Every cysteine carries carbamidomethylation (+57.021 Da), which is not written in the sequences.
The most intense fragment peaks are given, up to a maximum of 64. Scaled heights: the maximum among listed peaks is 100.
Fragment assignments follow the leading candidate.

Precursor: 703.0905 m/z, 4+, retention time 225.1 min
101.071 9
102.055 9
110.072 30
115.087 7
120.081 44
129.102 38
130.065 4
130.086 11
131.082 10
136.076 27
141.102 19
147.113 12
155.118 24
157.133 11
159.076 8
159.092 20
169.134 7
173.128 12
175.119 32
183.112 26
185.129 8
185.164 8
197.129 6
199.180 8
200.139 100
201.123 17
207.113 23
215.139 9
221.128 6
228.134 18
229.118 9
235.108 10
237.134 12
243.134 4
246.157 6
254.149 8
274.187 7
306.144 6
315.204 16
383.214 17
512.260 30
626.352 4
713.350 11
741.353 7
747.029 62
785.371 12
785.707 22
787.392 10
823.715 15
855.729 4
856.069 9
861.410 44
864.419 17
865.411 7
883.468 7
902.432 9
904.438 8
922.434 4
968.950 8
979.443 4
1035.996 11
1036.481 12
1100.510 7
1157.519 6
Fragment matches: 175.119 -> y1, 246.157 -> y2, 383.214 -> y3, 512.260 -> y4, 713.350 -> y11++, 747.029 -> y17+++, 785.371 -> y18+++, 823.715 -> y19+++, 861.410 -> y20+++, 228.134 -> b2, 200.139 -> a2, 201.123 -> LD-CO internal, 207.113 -> AY-CO internal, 229.118 -> LD internal, 235.108 -> AY internal, 101.071 -> immonium Q, 102.055 -> immonium E, 110.072 -> immonium H, 120.081 -> immonium F, 136.076 -> immonium Y, 159.092 -> immonium W, 785.707 -> y18+++ iso1
First choice: NILDDFREAYFWLRQNTDEHAR (good, 90%)
Molecular formula: C125H181N37O38
Mass error: -1.4 ppm
Share of listed intensity explained: 57%
Backbone bonds with an ion: 9 of 21
Residues whose order the peaks leave open: N1-I2, F6-F11, W12-D18

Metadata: Sample source (organism): Homo sapiens. Conditions of this sample: material: primary fibroblasts; treatment: untreated control; extract: nuclear protein fraction; method: LC-MS/MS Q Exactive, data-dependent, label-free. Proteins were cut into peptides with trypsin. Fragmentation: HCD.